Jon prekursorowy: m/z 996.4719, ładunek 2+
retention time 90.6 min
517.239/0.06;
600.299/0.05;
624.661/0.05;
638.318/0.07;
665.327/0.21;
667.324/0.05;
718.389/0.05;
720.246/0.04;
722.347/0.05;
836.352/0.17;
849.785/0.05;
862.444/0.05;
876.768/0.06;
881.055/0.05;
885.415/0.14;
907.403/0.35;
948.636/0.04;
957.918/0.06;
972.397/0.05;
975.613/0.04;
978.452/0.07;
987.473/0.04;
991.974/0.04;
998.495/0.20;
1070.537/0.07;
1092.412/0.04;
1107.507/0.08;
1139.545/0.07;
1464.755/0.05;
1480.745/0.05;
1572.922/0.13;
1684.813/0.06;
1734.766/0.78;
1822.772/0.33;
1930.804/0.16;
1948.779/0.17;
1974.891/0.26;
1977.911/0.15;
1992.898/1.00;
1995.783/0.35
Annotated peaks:
ion	m/z
b(6)	665.327
b(7)	722.347
y(7)	836.352
b(8)	885.415
y(8)	907.403
y(10)	1107.507
y(15)	1734.766
Candidate: GISPYFGYSIAGNM(+15.99)DLDR
Conf.: 90%
Mods: oxidation on M14
Formula: C88H130N22O29S
Monoisotopic mass: 1990.9095 Da
Cleavages seen: 6 of 17
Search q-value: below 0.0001
Observed mass: 1990.929 Da
Order taken from the database: G1-S3, P4-F6, S9-I10, G12-R18

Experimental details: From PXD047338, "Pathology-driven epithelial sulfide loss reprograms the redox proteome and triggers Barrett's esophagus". The material is from Homo sapiens. Recorded for this sample: material: esophageal biopsy. The peptides come from proteins digested with trypsin. Instrument used: timsTOF Pro 2.